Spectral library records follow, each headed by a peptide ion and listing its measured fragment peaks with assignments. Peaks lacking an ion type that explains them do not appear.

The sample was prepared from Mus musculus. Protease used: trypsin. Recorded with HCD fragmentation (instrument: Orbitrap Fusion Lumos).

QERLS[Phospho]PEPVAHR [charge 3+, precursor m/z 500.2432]
822.412:15.2% = b7-H3PO4
596.318:14.5% = b5-H3PO4
579.334:100.0% = y5
482.282:22.8% = y4
383.216:42.5% = y3
347.188:10.9% = b6-H3PO4++
312.175:8.8% = y2
290.172:31.0% = y5++
197.128:6.1% = int. PV
175.119:37.5% = y1
169.133:11.5% = int. PV-CO
Match confidence: very high, 99%